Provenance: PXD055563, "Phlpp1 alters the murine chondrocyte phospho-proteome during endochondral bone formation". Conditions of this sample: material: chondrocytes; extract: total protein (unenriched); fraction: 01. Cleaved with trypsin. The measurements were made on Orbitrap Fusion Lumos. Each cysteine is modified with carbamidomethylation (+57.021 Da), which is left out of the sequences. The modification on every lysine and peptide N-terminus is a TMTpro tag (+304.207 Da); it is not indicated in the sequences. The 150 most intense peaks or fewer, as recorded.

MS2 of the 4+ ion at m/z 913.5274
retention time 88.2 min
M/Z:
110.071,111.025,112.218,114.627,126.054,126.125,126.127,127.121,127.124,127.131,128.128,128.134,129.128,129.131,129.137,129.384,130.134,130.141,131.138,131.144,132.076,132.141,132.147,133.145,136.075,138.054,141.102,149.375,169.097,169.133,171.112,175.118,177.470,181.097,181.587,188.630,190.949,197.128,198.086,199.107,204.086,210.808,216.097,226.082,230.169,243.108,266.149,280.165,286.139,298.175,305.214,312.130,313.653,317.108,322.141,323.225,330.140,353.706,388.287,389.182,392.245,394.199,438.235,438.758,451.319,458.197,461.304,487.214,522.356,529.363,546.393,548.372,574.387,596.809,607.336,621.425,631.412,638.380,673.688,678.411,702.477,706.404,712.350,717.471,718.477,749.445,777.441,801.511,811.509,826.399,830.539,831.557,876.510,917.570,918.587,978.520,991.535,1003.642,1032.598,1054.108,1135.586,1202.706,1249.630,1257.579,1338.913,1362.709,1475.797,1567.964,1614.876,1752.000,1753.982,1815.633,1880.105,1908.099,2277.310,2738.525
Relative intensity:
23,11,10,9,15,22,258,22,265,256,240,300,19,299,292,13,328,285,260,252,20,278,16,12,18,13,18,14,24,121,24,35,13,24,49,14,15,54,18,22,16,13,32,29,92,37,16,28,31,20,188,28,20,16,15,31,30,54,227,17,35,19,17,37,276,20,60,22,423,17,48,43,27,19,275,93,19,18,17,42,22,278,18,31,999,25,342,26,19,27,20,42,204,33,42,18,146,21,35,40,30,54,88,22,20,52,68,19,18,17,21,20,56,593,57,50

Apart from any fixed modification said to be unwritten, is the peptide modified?
No modifications to list.

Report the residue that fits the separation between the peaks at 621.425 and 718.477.
The match is proline (P): gap 97.052, residue mass 97.053.

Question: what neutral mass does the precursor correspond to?
3650.080 Da, obtained as 4 × (m/z − 1.00728).

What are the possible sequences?
STNVAVDSGGGLLKPTVASQNQSLPVAK
Probability correct: 99%
Not ruled out: none found

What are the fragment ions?
718.477 [y4], 1908.099 [b14], 522.356 [y2], 777.441 [b5], 130.134 [reporter], 128.134 [reporter], 129.131 [reporter], 129.137 [reporter], 130.141 [reporter], 706.404 [b4], 132.141 [reporter], 451.319 [y1], 607.336 [b3], 127.124 [reporter], 131.138 [reporter], 126.127 [reporter], 127.131 [reporter], 131.144 [reporter], 128.128 [reporter], 876.510 [b6], 305.214 [whole tag], 991.535 [b7], 169.133 [int PV-CO], 621.425 [y3], 1249.630 [b11], 1475.797 [b13], 1880.105 [a14], 197.128 [int PV], 1362.709 [b12], 546.393 [int LK], 678.411 [a4], 918.587 [y6], 831.557 [y5], 243.108 [int QN], 392.245 [b1], 216.097 [int TN], 286.139 [int AVD], 330.140 [int SQN], 1135.586 [b9], 280.165 [int PTV-H2O], 312.130 [int SQN-H2O], 749.445 [a5], 171.112 [int VA], 181.097 [int PT-H2O], 199.107 [int PT], 126.125 [reporter], 127.121 [reporter], 458.197 [int SQNQ], 298.175 [int PTV], 129.128 [reporter], 631.412 [int KPT], 198.086 [int TN-H2O], 317.108 [int DSGG], 132.147 [reporter], 133.145 [reporter]

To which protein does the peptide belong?
Isoform 2 of Phosphatidylinositol-binding clathrin assembly protein (Picalm, Q7M6Y3-2), residues 447 to 474.

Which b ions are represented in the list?
b1, b3, b4, b5, b6, b7, b9, b11, b12, b13 and b14.